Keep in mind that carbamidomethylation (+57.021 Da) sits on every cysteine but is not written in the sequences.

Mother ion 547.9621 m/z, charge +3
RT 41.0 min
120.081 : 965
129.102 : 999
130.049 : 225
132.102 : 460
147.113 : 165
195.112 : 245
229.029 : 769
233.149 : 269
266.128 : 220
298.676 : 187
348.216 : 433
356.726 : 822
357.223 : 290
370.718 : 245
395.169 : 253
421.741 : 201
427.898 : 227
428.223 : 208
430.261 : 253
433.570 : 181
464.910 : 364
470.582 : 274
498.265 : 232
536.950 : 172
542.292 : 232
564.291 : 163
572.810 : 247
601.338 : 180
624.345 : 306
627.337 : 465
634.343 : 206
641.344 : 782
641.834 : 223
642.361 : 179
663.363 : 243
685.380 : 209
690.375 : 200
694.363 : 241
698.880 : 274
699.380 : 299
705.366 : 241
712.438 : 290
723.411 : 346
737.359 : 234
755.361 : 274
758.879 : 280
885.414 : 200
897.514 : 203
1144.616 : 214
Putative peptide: KLRENVFQEHQTL (prob. 99%)
PTMs: none | Chemical formula: C72H116N22O22 | Calculated mass: 1640.8635 Da | Precursor mass error: +0.6 ppm | Share of listed intensity explained: 37% | Bonds covered: 6 of 12 | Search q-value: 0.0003 | From protein: Src substrate cortactin (CTTN, Q14247) | Residues: 57-69 | Species: Homo sapiens | Residues whose order the peaks leave open: K1-V6, Q8-E9
Ion assignments: 132.10: y1 | 233.15: y2 | 498.27: y4 | 755.36: y6 | 370.72: b6^2+ | 1144.62: b9 | 572.81: b9^2+ | 641.34: b10^2+ | 705.37: b11^2+ | 737.36: y6-H2O | 885.41: y7-NH3 | 624.35: b5-NH3 | 723.41: b6-NH3 | 564.29: b9-NH3^2+ | 542.29: parent-NH3^3+ | 395.17: internal-QEH | 120.08: immonium F

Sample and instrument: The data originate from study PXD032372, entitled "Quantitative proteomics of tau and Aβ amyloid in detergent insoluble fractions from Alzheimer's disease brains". Sample from Homo sapiens. Recorded for this sample: material: frontal cortex; clinical group: Alzheimer's disease. The proteins were cleaved with Lys-N. Acquisition details: instrument Orbitrap Eclipse, fragmentation HCD.